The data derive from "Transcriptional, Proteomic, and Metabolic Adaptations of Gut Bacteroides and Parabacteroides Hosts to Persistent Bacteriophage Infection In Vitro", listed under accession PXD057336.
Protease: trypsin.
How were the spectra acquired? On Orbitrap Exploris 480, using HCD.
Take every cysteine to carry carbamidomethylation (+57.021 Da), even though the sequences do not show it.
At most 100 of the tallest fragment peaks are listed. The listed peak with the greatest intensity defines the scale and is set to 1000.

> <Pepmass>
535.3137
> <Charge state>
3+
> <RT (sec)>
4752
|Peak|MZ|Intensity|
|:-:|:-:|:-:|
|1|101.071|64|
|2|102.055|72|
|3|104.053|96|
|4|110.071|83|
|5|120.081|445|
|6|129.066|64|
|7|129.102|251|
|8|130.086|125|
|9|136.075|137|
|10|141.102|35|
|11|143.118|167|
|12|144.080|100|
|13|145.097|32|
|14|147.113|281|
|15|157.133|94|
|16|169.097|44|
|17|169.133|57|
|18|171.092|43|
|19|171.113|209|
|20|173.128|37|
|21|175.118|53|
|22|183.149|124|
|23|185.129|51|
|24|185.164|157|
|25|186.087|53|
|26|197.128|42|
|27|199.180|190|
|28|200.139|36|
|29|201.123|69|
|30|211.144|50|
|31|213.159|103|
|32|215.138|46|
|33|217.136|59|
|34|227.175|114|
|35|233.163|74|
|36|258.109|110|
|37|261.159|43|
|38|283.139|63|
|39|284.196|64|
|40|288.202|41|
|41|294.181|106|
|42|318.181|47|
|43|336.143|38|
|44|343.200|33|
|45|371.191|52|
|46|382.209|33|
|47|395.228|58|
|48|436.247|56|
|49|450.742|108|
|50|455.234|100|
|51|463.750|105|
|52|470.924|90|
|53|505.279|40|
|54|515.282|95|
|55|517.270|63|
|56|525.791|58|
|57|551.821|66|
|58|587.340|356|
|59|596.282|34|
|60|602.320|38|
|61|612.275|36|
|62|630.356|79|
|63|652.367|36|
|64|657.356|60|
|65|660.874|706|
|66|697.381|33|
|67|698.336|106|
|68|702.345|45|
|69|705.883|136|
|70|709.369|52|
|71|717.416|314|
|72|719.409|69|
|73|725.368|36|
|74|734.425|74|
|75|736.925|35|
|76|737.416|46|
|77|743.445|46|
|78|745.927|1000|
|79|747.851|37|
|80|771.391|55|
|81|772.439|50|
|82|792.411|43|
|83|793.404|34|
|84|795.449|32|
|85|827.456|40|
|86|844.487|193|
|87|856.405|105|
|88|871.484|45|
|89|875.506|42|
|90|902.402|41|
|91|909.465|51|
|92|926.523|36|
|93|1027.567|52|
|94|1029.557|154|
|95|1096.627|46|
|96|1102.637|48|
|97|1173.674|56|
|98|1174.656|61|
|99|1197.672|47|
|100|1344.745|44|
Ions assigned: 101.071 (immonium Q) | 120.081 (immonium F) | 129.102 (y1-H2O) | 130.086 (y1-NH3) | 143.118 (a2) | 147.113 (y1) | 169.133 (internal PV-CO) | 171.113 (b2) | 186.087 (internal AN) | 197.128 (internal PV) | 233.163 (internal LF-CO) | 261.159 (internal LF) | 284.196 (b3) | 294.181 (y2) | 318.181 (internal GLF) | 395.228 (y3) | 505.279 (y4-H2O) | 551.821 (y9 2+) | 587.340 (y10 2+) | 652.367 (y11-NH3 2+) | 660.874 (y11 2+) | 717.416 (y12 2+) | 719.409 (y6) | 736.925 (y13-H2O 2+) | 737.416 (y13-NH3 2+) | 745.927 (y13 2+) | 875.506 (y7) | 1102.637 (y9) | 1173.674 (y10)
Plausible peptides:
1. LGLFANIRPVQTFK | 99%
Mods: none
Calculated mass: 1602.9246 Da
Precursor mass error: -3.3 ppm
Bonds covered: 10 of 13
Precursor neutral mass: 1602.919 Da
Looks chimeric with: ILTIINDIR, charge 2, m/z 535.83; its peaks: 175.118 (y1) | 227.175 (b2) | 288.202 (y2) | 517.270 (y4) | 630.356 (y5) | 743.445 (y6) | 844.487 (y7)